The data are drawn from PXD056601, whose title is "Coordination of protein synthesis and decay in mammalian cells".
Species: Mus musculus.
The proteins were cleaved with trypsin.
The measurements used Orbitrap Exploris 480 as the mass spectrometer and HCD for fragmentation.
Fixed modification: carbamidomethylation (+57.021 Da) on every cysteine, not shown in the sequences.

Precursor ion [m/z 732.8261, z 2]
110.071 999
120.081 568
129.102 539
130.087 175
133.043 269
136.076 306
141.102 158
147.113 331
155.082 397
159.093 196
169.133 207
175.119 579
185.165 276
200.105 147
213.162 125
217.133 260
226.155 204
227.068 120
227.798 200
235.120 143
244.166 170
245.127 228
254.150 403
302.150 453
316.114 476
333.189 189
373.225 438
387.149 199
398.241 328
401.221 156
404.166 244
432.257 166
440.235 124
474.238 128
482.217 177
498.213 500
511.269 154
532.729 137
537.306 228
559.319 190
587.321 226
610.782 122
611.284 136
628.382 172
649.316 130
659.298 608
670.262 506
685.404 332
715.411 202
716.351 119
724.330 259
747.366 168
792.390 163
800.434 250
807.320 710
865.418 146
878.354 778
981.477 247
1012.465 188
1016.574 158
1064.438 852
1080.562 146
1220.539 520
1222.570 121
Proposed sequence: FPGVWAHGDYCR
Estimated confidence: 99%
Lower-ranked matches: none found
Modifications: only the fixed ones; Chemical formula: C67H89N19O17S; Monoisotopic mass: 1463.6405 Da; Share of listed intensity explained: 55%; Taxon: Mus musculus
Peak identities: {"110.071": "Imm-H", "120.081": "Imm-F", "133.043": "Imm-C(cam)", "136.076": "Imm-Y", "155.082": "internal PG", "159.093": "Imm-W", "175.119": "y1", "217.133": "a2", "245.127": "b2", "254.150": "internal PGV", "302.150": "b3", "373.225": "a4", "401.221": "b4", "404.166": "y6++", "498.213": "y3", "511.269": "internal PGVWA", "532.729": "y8++", "659.298": "y11++", "670.262": "y5", "807.320": "y6", "878.354": "y7", "1064.438": "y8", "1220.539": "y10"}